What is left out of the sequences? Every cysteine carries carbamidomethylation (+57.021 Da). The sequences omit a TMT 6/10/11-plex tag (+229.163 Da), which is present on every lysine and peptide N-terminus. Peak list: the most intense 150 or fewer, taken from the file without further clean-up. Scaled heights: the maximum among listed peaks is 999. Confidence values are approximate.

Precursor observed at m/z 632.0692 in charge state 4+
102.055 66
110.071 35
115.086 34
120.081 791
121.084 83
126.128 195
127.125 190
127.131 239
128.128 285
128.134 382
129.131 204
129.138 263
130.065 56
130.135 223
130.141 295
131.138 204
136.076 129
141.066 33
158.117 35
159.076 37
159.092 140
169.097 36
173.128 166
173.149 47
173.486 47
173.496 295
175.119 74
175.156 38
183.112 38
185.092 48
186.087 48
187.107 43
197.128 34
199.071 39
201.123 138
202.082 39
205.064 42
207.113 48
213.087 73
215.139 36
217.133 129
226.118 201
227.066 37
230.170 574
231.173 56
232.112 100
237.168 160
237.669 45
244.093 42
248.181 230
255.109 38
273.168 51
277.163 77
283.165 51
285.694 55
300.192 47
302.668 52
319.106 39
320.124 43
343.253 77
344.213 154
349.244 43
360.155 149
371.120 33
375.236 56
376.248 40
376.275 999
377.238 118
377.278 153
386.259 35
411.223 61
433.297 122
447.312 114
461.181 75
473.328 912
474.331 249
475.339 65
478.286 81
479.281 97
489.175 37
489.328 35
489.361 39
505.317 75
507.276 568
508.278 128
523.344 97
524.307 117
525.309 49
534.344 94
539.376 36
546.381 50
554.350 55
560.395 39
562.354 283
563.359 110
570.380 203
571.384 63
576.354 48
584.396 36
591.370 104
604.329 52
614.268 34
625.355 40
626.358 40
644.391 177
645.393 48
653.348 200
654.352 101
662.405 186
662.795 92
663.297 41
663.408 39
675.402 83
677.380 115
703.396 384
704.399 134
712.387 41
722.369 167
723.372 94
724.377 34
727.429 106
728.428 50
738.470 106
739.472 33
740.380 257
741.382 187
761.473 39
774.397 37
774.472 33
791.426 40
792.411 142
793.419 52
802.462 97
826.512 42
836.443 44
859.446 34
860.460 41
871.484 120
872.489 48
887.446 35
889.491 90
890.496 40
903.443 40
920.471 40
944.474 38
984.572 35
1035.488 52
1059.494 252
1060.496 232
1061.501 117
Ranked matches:
- NYPVVSIEDPFDQDDWK - 99%
Calculated monoisotopic mass: 2524.2528 Da
Intensity explained: 49%
Fragment ions: 102.055 imm. E | 120.081 imm. F | 121.084 imm. F isotope | 126.128 tag reporter | 127.125 tag reporter | 127.131 tag reporter | 128.128 tag reporter | 128.134 tag reporter | 129.131 tag reporter | 129.138 tag reporter | 130.135 tag reporter | 130.141 tag reporter | 131.138 tag reporter | 136.076 imm. Y | 159.092 imm. W | 230.170 whole tag | 231.173 whole tag isotope | 273.168 y2-NH3²⁺ | 300.192 internal VSI | 344.213 b1 | 360.155 internal DPF | 376.275 y1 | 377.278 y1 isotope | 479.281 a2 | 507.276 b2 | 508.278 b2 isotope | 562.354 y2 | 563.359 y2 isotope | 604.329 b3 | 625.355 internal PVVSIE | 675.402 a4 | 677.380 y3 | 703.396 b4 | 704.399 b4 isotope | 774.397 y4-H2O | 774.472 a5 | 792.411 y4 | 793.419 y4 isotope | 802.462 b5 | 871.484 b6-H2O | 872.489 b6-H2O isotope | 889.491 b6 | 890.496 b6 isotope | 903.443 y5-NH3 | 920.471 y5 | 984.572 b7-H2O | 1035.488 y6

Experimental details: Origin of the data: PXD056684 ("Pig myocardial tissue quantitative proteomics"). Sample species: Sus scrofa domesticus. The study asks how low cumulative doses of doxorubicin affect the myocardium of pigs with pre-existing left ventricular pressure overload from aortic banding. Sixteen pigs were split into control, doxorubicin, banding and banding plus doxorubicin groups, and the heart tissue was analysed by TMT10plex quantitative proteomics, with groups mixed within each multiplex run. Conditions of this sample: strain: Large White; material: myocardial tissue. The digestion used trypsin. The spectra come from Orbitrap Fusion, and fragmentation was by HCD.